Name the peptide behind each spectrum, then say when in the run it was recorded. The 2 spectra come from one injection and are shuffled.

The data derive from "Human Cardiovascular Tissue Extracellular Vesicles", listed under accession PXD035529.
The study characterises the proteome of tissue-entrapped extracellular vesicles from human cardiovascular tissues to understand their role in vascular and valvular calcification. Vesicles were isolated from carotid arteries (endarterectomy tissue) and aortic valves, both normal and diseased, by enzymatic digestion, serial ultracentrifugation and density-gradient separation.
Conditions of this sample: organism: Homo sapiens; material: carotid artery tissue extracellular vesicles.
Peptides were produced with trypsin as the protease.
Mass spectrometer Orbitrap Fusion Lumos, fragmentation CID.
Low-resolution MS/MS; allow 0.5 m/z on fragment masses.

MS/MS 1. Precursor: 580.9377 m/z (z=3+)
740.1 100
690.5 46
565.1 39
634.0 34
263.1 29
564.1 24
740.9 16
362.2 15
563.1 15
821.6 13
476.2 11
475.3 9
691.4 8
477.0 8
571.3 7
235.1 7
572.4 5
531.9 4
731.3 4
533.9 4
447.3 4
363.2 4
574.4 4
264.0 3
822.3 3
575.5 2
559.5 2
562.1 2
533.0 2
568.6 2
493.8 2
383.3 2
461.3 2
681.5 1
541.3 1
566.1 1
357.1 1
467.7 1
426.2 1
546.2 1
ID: VM[+31.9898]VIVTDGESHDNHR - 90%
Identified fragments: {"y8^2": 476.2, "y9^2": 533.9, "y11^2": 634.0, "y12^2": 690.5, "y13^2": 740.1, "y14^2": 821.6, "b2": 263.1, "b3": 362.2, "b4": 475.3, "b5": 574.4, "a2": 235.1, "b3+i": 363.2}
Eluted at 12.4 min

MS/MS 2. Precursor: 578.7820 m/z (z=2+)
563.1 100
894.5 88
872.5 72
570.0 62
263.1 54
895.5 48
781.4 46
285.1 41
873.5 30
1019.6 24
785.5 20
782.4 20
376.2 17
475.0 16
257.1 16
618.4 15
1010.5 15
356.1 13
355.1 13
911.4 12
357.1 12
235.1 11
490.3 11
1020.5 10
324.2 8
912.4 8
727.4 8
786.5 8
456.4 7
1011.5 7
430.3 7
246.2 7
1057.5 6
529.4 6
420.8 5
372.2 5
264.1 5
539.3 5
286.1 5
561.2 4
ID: VM[+31.9898]IYQDEVK - 90%
Identified fragments: {"y2": 246.2, "y4": 490.3, "y5": 618.4, "y6": 781.4, "y7": 894.5, "y8": 1057.5, "y8^2": 529.4, "b2": 263.1, "b3": 376.2, "b4": 539.3, "b6": 782.4, "b7": 911.4, "b8": 1010.5, "a2": 235.1, "prec-H2O^2": 570.0, "y7+i": 895.5, "b7+i": 912.4, "b8+i": 1011.5}
Eluted at 26.0 min